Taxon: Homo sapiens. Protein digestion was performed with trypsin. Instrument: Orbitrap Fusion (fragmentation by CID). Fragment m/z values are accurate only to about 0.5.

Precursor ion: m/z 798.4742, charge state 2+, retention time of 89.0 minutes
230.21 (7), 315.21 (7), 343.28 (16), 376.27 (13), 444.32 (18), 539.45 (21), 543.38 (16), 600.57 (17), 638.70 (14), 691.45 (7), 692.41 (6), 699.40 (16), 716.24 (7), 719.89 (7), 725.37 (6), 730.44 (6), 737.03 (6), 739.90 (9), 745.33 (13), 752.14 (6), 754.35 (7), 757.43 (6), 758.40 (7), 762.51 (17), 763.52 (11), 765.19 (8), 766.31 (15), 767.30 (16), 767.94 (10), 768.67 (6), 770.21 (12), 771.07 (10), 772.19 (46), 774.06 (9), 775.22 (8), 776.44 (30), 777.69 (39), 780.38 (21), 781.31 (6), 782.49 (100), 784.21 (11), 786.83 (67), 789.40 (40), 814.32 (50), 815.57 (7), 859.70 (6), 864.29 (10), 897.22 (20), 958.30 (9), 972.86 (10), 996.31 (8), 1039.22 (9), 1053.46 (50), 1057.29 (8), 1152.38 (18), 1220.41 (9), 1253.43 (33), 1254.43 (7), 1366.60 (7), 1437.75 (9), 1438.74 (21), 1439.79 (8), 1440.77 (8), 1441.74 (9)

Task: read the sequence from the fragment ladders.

A precursor at m/z 798.4742 with charge 2+ means a neutral mass of 1594.934 Da.

y series from the C-terminal end, starting value H2O + H+ (19.018):
y1 376.27: +357.25 = K(+229.16)
y2 539.45: +163.18 = Y
y ion 725.37: +185.92 = a gap that fits W, or A + D, or E + G, or S + V (order open)
y ion 782.49: +57.12 = G
y ion 996.31: +213.82 = a gap that fits D + V, or L/I + T (order open)
y ion 1053.46: +57.15 = G
y ion 1253.43: +199.97 = a gap that fits A + E, or L/I + S, or T + V (order open)
Last y ion to MH+: 342.51 = L/I with the terminal +229.16

For the b series, read from the N-terminus and start from a proton (1.007):
b1 343.28: +342.27 = L/I with the terminal +229.16
b2 444.32: +101.04 = T
b3 543.38: +99.06 = V
b4 600.57: +57.19 = G
b5 699.40: +98.83 = V
b6 814.32: +114.92 = D
b8 958.30: +143.98 = a gap that fits G + S (order open)
Final b -> MH+ less water: 619.63 = a gap that this step does not resolve

From b 958.30, y 725.37 and the neutral mass: 86.72 = S
From b 958.30, y 539.45 and the neutral mass: 99.20 = V

Assigned peptide [+229.1629]-ITVGVDGSVYK[+229.1629], theoretical mass 1594.934 Da. The steps do not tell L from I, so the letters chosen there are not shown by the ladders.

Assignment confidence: secure, 99%
What each peak is: a1 (315.21), b1 (343.28), y1 (376.27), b2 (444.32), y2 (539.45), b3 (543.38), b4 (600.57), b5 (699.40), y4 (725.37), y5 (782.49), prec-H2O 2+ (789.40), b6 (814.32), b8 (958.30), y7 (996.31), y8 (1053.46), y10 (1253.43), y10 isotope (1254.43)